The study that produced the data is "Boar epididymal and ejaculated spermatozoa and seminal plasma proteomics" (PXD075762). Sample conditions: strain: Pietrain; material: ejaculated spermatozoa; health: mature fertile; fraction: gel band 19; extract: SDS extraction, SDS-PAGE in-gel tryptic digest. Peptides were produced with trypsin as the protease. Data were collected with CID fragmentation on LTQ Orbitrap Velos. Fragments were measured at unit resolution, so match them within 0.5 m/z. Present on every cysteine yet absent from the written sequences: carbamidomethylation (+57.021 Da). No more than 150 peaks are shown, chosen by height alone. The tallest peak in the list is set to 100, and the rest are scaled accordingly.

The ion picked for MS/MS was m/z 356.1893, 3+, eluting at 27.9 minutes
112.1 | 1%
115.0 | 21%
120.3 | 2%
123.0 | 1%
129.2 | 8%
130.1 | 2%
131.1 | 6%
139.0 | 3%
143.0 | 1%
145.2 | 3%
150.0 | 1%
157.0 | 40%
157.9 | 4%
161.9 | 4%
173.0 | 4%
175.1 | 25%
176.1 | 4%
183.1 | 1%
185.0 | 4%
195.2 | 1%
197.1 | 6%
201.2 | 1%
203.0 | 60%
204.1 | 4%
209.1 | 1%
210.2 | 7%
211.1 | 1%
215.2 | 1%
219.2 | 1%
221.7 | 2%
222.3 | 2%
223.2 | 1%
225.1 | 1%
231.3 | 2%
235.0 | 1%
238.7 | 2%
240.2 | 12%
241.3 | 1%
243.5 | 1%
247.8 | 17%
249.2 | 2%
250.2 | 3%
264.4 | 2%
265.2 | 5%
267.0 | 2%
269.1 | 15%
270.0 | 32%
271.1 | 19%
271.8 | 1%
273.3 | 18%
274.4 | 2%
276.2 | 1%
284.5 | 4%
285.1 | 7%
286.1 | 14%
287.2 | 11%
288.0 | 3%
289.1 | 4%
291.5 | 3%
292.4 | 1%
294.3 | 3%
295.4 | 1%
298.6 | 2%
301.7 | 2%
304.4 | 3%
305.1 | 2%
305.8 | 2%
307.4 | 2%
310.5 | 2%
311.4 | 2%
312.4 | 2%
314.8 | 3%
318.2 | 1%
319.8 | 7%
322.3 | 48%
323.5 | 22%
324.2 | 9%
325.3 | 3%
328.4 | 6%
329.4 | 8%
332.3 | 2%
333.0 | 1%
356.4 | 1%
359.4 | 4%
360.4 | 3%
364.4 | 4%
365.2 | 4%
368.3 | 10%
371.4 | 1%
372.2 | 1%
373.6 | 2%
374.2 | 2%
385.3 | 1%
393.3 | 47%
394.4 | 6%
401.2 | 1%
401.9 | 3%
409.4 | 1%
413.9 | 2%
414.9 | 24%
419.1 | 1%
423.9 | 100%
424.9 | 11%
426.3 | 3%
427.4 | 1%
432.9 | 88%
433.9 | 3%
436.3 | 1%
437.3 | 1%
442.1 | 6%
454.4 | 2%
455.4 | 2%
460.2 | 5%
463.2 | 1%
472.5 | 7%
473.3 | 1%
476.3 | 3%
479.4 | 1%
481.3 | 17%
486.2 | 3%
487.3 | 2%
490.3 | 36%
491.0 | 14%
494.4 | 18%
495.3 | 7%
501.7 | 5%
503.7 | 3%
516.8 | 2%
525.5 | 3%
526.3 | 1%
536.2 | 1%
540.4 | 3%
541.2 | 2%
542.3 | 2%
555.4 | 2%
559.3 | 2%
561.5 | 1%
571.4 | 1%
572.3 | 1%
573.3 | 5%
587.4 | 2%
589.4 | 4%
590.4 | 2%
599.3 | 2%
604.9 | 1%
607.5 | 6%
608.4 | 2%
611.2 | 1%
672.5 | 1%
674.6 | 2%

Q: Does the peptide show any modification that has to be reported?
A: Negative.

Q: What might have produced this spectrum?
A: SDEKLTAFR 99%

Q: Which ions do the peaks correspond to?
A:
175.1 y1 or a2
203.0 b2
247.8 y4++
322.3 y2
368.3 y6++
393.3 y3
394.4 y3 isotope
432.9 y7++
460.2 b4
481.3 y8-H2O++
490.3 y8++
494.4 y4
495.3 y4 isotope
573.3 b5
607.5 y5
608.4 y5 isotope

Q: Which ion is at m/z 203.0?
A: Peak m/z 203.0 -> b2: the first 2 residues (SD), charge 1+.

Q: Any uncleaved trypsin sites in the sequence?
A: Missed cleavages: 1; C-terminal to K4.

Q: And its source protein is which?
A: NADH dehydrogenase [ubiquinone] 1 beta subcomplex subunit 1 (A0A480JM54), residues 79 to 87 (shared; other genes: 2).